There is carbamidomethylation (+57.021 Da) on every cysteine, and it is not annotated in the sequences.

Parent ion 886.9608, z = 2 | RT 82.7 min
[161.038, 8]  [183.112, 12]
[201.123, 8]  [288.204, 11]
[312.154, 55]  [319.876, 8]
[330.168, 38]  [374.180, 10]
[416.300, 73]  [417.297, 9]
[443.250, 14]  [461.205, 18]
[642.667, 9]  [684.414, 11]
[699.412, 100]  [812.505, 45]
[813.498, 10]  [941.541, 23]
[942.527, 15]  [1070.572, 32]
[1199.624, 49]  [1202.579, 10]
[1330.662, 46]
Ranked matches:
#1 ISEIMEEELPADIRK 99%
Modified residues: none
Formula: C76H129N19O27S
Calculated mass: 1771.9026 Da
Cleavages seen: 9 of 14
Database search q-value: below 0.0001
Protein's organism: Bacillus atrophaeus
Measured neutral mass: 1771.907 Da
Assigned peaks:
y6	699.412
y3	416.300
b3-H2O	312.154
y10	1199.624
y11	1330.662
y7	812.505
b3	330.168
y9	1070.572
y8	941.541
int SEIM	461.205
b4	443.250
b2-H2O	183.112
b2	201.123

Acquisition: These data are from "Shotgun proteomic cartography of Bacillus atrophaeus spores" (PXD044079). The analysed material came from Bacillus atrophaeus ATCC 9372. Conditions of this sample: strain: ATCC 9372; material: spores; extract: SDS-PAGE single band, trypsin digest. The proteins were cleaved with trypsin. Spectra from Q Exactive HF.